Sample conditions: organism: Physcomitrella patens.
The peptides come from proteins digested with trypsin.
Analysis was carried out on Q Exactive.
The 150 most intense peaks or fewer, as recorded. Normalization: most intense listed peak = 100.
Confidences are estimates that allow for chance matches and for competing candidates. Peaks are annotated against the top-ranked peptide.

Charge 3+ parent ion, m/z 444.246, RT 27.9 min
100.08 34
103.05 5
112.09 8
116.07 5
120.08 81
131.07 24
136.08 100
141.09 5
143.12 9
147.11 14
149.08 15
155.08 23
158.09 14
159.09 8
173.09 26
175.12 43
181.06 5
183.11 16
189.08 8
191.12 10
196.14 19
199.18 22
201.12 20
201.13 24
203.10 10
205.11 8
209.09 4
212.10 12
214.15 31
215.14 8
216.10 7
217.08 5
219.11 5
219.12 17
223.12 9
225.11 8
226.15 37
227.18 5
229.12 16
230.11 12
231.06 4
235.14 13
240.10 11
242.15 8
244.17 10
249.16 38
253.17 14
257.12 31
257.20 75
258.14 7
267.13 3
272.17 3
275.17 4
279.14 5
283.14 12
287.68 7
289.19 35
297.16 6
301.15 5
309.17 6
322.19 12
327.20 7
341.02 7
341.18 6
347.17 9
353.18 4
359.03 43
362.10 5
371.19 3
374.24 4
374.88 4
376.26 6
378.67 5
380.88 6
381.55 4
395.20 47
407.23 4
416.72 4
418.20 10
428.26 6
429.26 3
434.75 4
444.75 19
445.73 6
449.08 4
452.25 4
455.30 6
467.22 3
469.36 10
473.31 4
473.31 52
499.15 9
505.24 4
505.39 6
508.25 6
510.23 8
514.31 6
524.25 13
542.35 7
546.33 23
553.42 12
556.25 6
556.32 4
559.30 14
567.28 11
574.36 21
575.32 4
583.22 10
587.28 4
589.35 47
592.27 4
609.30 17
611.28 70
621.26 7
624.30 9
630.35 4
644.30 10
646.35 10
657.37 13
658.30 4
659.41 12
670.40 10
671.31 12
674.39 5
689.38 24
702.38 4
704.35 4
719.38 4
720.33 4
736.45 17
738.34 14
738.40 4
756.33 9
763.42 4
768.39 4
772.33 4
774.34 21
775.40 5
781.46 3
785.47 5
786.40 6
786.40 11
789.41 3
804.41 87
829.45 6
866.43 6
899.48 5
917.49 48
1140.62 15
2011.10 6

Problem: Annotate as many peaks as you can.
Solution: 804.41 = y7, 473.31 = y4, 917.49 = y8, 173.09 = b2, 689.38 = y6, 155.08 = b2-H2O, 574.36 = y5, 1140.62 = y10-H2O, 147.11 = y1, 283.14 = b3-H2O, 287.68 = y5++, 376.26 = y3, 455.30 = y4-H2O, 786.40 = y7-H2O, 116.07 = y2-NH3++, 301.15 = b3, 899.48 = y8-H2O

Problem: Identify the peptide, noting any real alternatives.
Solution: ATQIIDDTPKTK, 99%

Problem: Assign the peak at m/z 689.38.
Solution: m/z 689.38 represents y6, namely the last 6 residues (DTPKTK), charge 1+.